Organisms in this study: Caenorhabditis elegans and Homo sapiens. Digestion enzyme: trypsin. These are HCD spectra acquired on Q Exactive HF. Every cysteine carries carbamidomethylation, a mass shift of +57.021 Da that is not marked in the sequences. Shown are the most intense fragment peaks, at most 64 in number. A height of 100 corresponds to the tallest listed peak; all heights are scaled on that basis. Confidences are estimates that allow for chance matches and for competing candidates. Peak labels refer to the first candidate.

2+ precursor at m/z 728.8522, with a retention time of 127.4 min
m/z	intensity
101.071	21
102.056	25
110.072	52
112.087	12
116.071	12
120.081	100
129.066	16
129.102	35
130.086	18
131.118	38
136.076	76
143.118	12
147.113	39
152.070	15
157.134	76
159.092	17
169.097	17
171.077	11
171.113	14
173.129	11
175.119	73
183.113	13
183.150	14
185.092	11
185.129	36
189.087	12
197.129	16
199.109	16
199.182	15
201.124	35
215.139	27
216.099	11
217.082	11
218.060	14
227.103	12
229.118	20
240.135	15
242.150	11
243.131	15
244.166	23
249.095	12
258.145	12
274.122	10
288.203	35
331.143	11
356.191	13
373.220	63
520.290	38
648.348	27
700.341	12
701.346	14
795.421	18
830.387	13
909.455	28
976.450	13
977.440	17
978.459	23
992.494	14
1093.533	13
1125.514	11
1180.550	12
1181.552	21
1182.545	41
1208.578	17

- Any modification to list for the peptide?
  Yes. To be listed: oxidation on M5.

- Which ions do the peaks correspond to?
  101.07: Q immonium, 112.09: R-NH3 immonium, 120.08: F immonium, 157.13: a2, 175.12: y1, 185.13: b2, 356.19: y3-NH3, 373.22: y3, 520.29: y4, 648.35: y5, 795.42: y6, 909.46: y7, 992.49: y8-CH4SO, 1208.58: y10-CH4SO

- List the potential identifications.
  ALDTM(+15.99)NFQFPTR
Probability: 0.99
Further peaks fit a co-eluting peptide: ICGFFESQFYR, 2+, precursor 727.33. Ions: 274.12: b2, 331.14: b3, 700.34: y5, 976.45: y7, 1180.55: y9